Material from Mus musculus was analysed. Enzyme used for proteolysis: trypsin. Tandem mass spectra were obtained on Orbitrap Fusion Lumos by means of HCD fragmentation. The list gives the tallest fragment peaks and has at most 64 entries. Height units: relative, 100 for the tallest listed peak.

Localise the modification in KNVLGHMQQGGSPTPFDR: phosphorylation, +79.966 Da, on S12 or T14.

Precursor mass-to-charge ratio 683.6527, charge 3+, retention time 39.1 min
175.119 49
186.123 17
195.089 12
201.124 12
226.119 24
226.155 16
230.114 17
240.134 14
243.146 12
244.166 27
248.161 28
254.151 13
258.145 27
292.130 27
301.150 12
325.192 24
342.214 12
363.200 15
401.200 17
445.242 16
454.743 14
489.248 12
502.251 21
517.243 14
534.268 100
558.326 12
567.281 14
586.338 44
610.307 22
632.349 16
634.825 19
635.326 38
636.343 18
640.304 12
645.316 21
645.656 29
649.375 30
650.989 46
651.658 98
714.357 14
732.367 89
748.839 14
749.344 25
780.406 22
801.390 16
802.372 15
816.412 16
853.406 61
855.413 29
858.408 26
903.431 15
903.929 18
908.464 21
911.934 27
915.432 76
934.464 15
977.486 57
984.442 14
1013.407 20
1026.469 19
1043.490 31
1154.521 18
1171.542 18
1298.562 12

The modification resides on S12; written in full, KNVLGHMQQGGS(ph)PTPFDR. The signal assigned to y5 at 635.326 and y6 at 732.367 is compatible with S12 and not with T14.

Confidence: 99%
Annotated peaks: 175.119 = y1 | 534.268 = y4 | 635.326 = y5 | 732.367 = y6 | 1013.407 = y9 | 243.146 = b2 | 342.214 = b3 | 649.375 = b6 | 325.192 = b6^2 | 780.406 = b7 | 908.464 = b8 | 454.743 = b8^2 | 517.243 = y4-NH3 | 714.357 = y6-H2O | 801.390 = y7-H3PO4 | 401.200 = y7-H3PO4^2 | 858.408 = y8-H3PO4 | 915.432 = y9-H3PO4 | 1043.490 = y10-H3PO4 | 1171.542 = y11-H3PO4 | 748.839 = y14-H3PO4^2 | 911.934 = y17-H3PO4^2 | 226.119 = b2-NH3 | 632.349 = b6-NH3 | 567.281 = b11-NH3^2 | 610.307 = b12-H3PO4^2 | 749.344 = b14-H2O^2 | 650.989 = prec-H3PO4^3 | 195.089 = internal GH